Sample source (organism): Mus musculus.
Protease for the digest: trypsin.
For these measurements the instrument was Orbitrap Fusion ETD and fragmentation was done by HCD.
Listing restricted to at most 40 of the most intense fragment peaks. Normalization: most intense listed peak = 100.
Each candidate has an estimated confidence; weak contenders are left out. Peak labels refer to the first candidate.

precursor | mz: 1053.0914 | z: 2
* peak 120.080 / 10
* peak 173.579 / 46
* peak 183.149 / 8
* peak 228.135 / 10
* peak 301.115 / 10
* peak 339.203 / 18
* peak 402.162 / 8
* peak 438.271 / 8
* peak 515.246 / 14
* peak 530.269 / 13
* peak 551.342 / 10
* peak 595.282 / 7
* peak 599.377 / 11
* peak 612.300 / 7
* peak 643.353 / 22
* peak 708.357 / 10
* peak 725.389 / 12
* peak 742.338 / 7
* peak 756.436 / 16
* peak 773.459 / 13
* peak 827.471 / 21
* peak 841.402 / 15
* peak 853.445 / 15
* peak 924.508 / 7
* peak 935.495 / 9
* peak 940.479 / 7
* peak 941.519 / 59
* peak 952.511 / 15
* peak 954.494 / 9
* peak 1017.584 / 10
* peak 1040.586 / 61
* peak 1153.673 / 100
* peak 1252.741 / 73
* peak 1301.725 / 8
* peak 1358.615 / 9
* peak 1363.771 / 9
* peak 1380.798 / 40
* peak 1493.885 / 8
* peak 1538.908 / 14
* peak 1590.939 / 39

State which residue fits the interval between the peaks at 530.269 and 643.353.
A difference of 113.084 is observed; it matches leucine or isoleucine (L/I), residue mass 113.084.

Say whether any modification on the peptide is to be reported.
None.

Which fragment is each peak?
530.269 = y5, 643.353 = y6, 756.436 = y7, 827.471 = y8, 941.519 = y9, 1040.586 = y10, 1153.673 = y11, 1252.741 = y12, 1380.798 = y13, 1493.885 = y14, 1590.939 = y15, 515.246 = b5, 612.300 = b6, 725.389 = b7, 853.445 = b8, 952.511 = b9, 1363.771 = y13-NH3, 708.357 = b7-NH3, 228.135 = QV internal, 301.115 = GEN internal, 339.203 = PLQ internal, 402.162 = TGEN internal, 438.271 = PLQV internal

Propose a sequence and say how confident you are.
LTGENPLQVLVNAIINSGPR
Reliability: 99%

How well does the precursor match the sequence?
The mass error is +2.0 ppm, as the calculated m/z is 1053.0893.

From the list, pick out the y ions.
y5, y6, y7, y8, y9, y10, y11, y12, y13, y14 and y15.

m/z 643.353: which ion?
What appears at m/z 643.353 is y6, namely the last 6 residues (INSGPR), charge 1+.